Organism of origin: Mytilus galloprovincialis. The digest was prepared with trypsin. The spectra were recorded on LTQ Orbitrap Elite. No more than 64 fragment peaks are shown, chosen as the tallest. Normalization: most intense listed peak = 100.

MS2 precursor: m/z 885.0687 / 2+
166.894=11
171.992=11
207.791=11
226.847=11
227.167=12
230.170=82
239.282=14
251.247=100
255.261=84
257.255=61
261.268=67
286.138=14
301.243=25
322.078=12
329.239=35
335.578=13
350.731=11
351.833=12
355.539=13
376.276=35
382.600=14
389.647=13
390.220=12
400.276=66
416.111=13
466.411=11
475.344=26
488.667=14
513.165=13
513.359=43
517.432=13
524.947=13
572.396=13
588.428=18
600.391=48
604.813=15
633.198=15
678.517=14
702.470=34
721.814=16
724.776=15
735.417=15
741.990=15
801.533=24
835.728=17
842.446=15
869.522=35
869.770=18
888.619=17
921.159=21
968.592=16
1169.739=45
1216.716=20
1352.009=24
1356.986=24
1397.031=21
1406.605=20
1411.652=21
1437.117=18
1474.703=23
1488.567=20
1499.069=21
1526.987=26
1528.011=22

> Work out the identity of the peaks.
376.276 = y1 +K(tmt), 475.344 = y2 +V, 588.428 = y3 +L, 702.470 = y4 +N, 801.533 = y5 +V, 1169.739 = y9, 329.239 = b1 +(tmt)-V, 400.276 = b2 +A, 513.359 = b3 +I, 600.391 = b4 +S, 869.522 = b7 +PTA, 968.592 = b8 +V, 301.243 = a1, 572.396 = a4, 286.138 = internal-SPT, 230.170 = tag ion

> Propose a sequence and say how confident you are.
(tmt)-VAISPTAVVNLVK(tmt)
Confidence: near certain, 99%

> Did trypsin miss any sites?
None were missed.

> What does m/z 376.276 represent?
For m/z 376.276, the assignment is y1: the last residue (K), charge 1+.

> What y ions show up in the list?
y1, y2, y3, y4, y5 and y9.

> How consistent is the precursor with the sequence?
That is an error of 0.0 ppm, since the calculated m/z is 885.0687.